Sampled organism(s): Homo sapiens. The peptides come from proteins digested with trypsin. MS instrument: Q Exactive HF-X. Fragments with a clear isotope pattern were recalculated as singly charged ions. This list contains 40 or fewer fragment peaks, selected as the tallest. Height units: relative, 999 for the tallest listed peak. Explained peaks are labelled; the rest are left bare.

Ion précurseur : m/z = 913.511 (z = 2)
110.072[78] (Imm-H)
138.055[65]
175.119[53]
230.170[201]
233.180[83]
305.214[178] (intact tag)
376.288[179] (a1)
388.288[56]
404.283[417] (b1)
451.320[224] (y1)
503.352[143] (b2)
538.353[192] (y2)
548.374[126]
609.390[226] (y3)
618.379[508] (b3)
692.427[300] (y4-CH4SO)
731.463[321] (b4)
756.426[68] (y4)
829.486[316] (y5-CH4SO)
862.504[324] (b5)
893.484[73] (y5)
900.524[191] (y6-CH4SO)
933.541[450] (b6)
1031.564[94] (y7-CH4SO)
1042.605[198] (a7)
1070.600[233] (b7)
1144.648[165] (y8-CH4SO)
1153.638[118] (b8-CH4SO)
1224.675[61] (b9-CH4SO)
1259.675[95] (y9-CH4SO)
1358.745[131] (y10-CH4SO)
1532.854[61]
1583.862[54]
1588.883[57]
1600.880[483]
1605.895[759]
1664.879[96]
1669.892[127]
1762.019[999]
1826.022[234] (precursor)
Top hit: (tmtpro)-VVDLMAHM(ox)ASK(tmtpro)
Confidence in the match: very strong, 99%
Modified residues: a TMTpro tag on the N-terminus, oxidation on M8 and a TMTpro tag on K11
Molecular formula: C67[13C]14H138N16[15N]4O22S2
Share of listed intensity explained: 63%
Backbone bonds with an ion: 10 of 10
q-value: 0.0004
Protein match: Glyceraldehyde-3-phosphate dehydrogenase (GAPDH, P04406)
Precursor neutral mass: 1825.007 Da